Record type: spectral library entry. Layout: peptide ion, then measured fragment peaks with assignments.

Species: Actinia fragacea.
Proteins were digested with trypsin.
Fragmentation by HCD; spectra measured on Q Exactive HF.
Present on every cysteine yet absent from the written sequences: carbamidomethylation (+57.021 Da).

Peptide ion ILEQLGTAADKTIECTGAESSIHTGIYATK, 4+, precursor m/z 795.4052
101.071 | 38 Imm-Q
102.055 | 28 Imm-E
104.053 | 23
110.072 | 26 Imm-H
120.081 | 43
129.066 | 21
129.103 | 57 y1-H2O
133.043 | 23 Imm-C(cam)
136.076 | 54 Imm-Y
147.076 | 26
147.113 | 35 y1
175.119 | 19
185.164 | 14
199.181 | 100 a2
201.124 | 21
202.083 | 26
212.103 | 32 GTA-H2O internal
213.088 | 16
215.139 | 20
227.176 | 61 b2
230.113 | 14 GTA internal
240.098 | 38
242.150 | 25
243.134 | 20
248.161 | 18 y2
258.109 | 38 AAD internal
303.796 | 28
319.198 | 14 y3
342.178 | 15
356.218 | 18 b3
370.136 | 15
371.193 | 18 LEQ internal
385.135 | 18
423.164 | 15
445.739 | 16 y8++
458.171 | 14
483.220 | 21
484.277 | 55 b4
547.246 | 15
548.250 | 15
551.184 | 13
589.309 | 19 y11++
597.360 | 14 b5
628.340 | 13
635.302 | 23
646.317 | 18
652.366 | 18 y6
656.322 | 15
664.269 | 13
704.355 | 14
712.365 | 22
717.863 | 15 y14++
719.369 | 14
741.857 | 16
748.358 | 14
753.414 | 32 y7
758.026 | 18
773.421 | 14
785.381 | 21
800.874 | 17
809.068 | 14
809.737 | 15
828.433 | 13
836.928 | 13
848.400 | 16 y16++
855.748 | 27
857.056 | 16
860.442 | 26
861.424 | 68 y25+++
863.068 | 13
863.397 | 30
872.369 | 14
886.922 | 21
890.478 | 48 y8
899.109 | 34 y26+++
904.415 | 14 y17-NH3++
912.924 | 23 y17++
914.490 | 47
936.456 | 26
942.448 | 14
951.465 | 17
959.555 | 34
974.531 | 21
979.144 | 20
984.805 | 17 y28+++
1015.533 | 54
1019.988 | 13 y19++
1020.997 | 17
1030.448 | 19
1037.481 | 19
1091.598 | 13
1114.600 | 15
1133.042 | 14 y21-NH3++
1177.493 | 16
1194.523 | 18
1295.094 | 14
1306.652 | 17 y12
1348.653 | 13
1366.648 | 17
1434.713 | 20 y14
Match confidence: 0.99

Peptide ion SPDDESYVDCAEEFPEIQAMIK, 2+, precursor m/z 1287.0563
103.277 | 4
129.102 | 4 y1-H2O
130.086 | 3 y1-NH3
136.076 | 3 Imm-Y
147.113 | 9 y1
157.097 | 8 a2
185.092 | 6 b2
200.103 | 2 QA internal
213.087 | 7 PD internal
227.103 | 8 PE internal
245.077 | 3 DE internal
251.103 | 3 SY internal
260.197 | 12 y2
282.109 | 4 b3-H2O
300.119 | 10 b3
313.188 | 3 IQA internal
314.099 | 3 DES-H2O internal
328.114 | 20 PDD internal
331.144 | 4 QAM internal
332.109 | 3 DES internal
340.187 | 7 PEI internal
360.104 | 2 DDE internal
391.238 | 12 y3
397.135 | 4 b4-H2O
415.146 | 28 b4
429.162 | 5
439.145 | 5
444.227 | 5 IQAM internal
447.137 | 3 DDES internal
457.156 | 32 PDDE internal
462.274 | 23 y4
468.245 | 12 PEIQ internal
476.145 | 3 DCAE internal
498.185 | 3
508.168 | 5
516.194 | 7 a5
526.178 | 17 b5-H2O
539.283 | 11 PEIQA internal
544.188 | 34 b5
568.188 | 2
572.322 | 4
573.304 | 8 y5-NH3
590.332 | 29 y5
592.189 | 3
594.325 | 2
595.198 | 10
605.187 | 3
613.209 | 16 b6-H2O
631.220 | 20 b6
662.230 | 4
670.322 | 13 PEIQAM internal
679.255 | 3
689.242 | 8
703.417 | 19 y6
707.251 | 8 PDDESY internal
731.253 | 3
748.277 | 6
752.252 | 4
758.262 | 8
766.289 | 13 a7
776.272 | 21 b7-H2O
783.407 | 6
788.310 | 3
794.283 | 18 b7
806.317 | 7
817.391 | 3
832.456 | 4 y7
847.346 | 3
851.323 | 2
857.330 | 3
865.357 | 6 a8
875.342 | 12 b8-H2O
893.352 | 15 b8
911.497 | 3 y8-H2O
912.484 | 3 y8-NH3
921.347 | 5
929.511 | 100 y8
990.368 | 4 b9-H2O
1008.377 | 15 b9
1076.579 | 35 y9
1091.436 | 3
1168.406 | 5 b10
1187.613 | 3 y10-H2O
1205.621 | 20 y10
1239.439 | 5 b11
1278.550 | 2 prec-NH3++
1316.658 | 3 y11-H2O
1317.655 | 3 y11-H2O isotope
1334.665 | 21 y11
1368.487 | 4 b12
1405.703 | 16 y12
1497.527 | 8 b13
1565.730 | 19 y13
1626.591 | 4 b14-H2O
1644.595 | 8 b14
1663.745 | 4 y14-NH3
1680.757 | 42 y14
1779.828 | 19 y15
1942.892 | 6 y16
2029.917 | 5 y17
Match confidence: 0.99

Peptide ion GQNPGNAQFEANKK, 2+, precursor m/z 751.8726
101.072 | 3 Imm-Q
110.072 | 2
129.066 | 5
129.103 | 17 y1-H2O
130.087 | 5 y1-NH3
131.140 | 2
133.044 | 5
133.732 | 4
140.048 | 5
141.066 | 6
144.066 | 2
147.113 | 10 y1
152.035 | 4
155.082 | 5 PG internal
158.093 | 2 a2
169.061 | 21 b2-NH3
186.078 | 4
186.088 | 74 b2
189.087 | 3
212.104 | 5 NP internal
216.573 | 2
217.082 | 3
226.083 | 4
226.119 | 7
243.110 | 3 QN internal
255.109 | 3
257.199 | 2 y2-H2O
260.198 | 3
265.094 | 4
266.078 | 6
269.125 | 12 NPG internal
275.208 | 5 y2
283.104 | 24 b3-NH3
300.131 | 22 b3
303.791 | 5
314.182 | 2 ANK internal
319.261 | 2
323.137 | 3
340.163 | 8 QNP internal
357.190 | 3
359.102 | 4
383.169 | 2 NPGN internal
389.252 | 6 y3
420.151 | 3
437.147 | 2
437.179 | 4 b5-NH3
451.194 | 3
454.206 | 4 b5
460.288 | 14 y4
468.221 | 7 PGNAQ internal
476.215 | 2 AQFE internal
506.199 | 3
523.227 | 2
525.274 | 2 y9++
545.270 | 3 y10-NH3++
551.222 | 5 b6-NH3
553.784 | 3 y10++
582.258 | 3
589.330 | 11 y5
590.753 | 3
593.304 | 4 y11-H2O++
593.796 | 13 y11-NH3++
598.264 | 3
602.310 | 100 y11++
615.283 | 5
622.260 | 4 b7-NH3
639.281 | 3 b7
642.306 | 4
650.817 | 11 y12-NH3++
659.332 | 21 y12++
688.363 | 2
725.842 | 3
728.847 | 3
734.353 | 7
734.850 | 8
736.399 | 19 y6
743.361 | 9 prec-NH3++
744.327 | 3
800.411 | 4
815.365 | 3
846.451 | 3 y7-H2O
847.427 | 7 y7-NH3
864.458 | 11 y7
891.423 | 6
898.389 | 3
912.392 | 3
935.496 | 16 y8
1026.424 | 3 b10-NH3
1032.502 | 2
1049.537 | 13 y9
1057.506 | 6
1075.515 | 3
1106.561 | 17 y10
1185.596 | 6 y11-H2O
1186.585 | 12 y11-NH3
1203.461 | 3
1203.612 | 80 y11
1204.469 | 3
1300.627 | 5 y12-NH3
1317.660 | 11 y12
Match confidence: 0.99